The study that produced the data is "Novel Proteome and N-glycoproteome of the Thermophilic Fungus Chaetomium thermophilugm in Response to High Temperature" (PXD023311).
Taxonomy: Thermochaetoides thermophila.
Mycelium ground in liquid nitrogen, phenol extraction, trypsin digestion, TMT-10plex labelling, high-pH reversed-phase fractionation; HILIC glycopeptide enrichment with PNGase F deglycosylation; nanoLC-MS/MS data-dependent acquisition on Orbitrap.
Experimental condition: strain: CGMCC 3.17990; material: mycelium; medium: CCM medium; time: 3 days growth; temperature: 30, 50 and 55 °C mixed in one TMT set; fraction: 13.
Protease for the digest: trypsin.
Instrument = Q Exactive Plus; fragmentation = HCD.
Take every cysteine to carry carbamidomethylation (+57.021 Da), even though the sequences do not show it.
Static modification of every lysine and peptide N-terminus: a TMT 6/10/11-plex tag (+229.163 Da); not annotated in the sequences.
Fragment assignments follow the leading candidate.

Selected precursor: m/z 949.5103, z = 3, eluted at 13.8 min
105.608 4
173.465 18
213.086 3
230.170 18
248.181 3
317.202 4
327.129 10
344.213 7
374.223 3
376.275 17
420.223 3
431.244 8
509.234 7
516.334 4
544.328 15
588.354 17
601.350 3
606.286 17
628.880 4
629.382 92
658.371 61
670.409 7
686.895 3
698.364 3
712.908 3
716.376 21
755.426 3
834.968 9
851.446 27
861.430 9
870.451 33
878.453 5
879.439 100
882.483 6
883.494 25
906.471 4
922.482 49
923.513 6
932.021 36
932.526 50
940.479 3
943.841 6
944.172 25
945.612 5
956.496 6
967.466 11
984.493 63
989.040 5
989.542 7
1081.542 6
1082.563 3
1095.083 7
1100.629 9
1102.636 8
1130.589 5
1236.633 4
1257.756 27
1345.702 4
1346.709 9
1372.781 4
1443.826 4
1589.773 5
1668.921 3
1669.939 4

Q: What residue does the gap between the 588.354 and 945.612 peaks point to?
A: It works out to 357.258, which fits lysine (K) with a TMT 6/10/11-plex tag (residue mass 357.258).

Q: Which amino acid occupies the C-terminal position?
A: Residue: lysine (K).

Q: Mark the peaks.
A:
y1	376.28
y3	588.35
y4	945.61
y7	1257.76
y7 2+	629.38
y8	1372.78
y8 2+	686.90
y9	1443.83
y11	1668.92
y11 2+	834.97
y12 2+	883.49
y13 2+	932.02
y14 2+	989.04
y16 2+	1095.08
b1	344.21
b2	431.24
b3	544.33
b4	658.37
b5	755.43
b6	870.45
b7	984.49
b8	1081.54
b13	1589.77
y13-NH3 2+	923.51
b7-NH3	967.47
a3	516.33
a7	956.50
p-NH3 3+	943.84
int PD	213.09
int NPD	327.13
int PPPQ	420.22
int PPQAD	509.23
int PPPQAD	606.29
int PSQK	670.41
int PSQKPD	882.48
tag ion	230.17
y13 2+ 13C	932.53
y14 2+ 13C	989.54

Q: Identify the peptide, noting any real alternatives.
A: {"NSLNPDNPPPQADPSQKPDK": 0.99}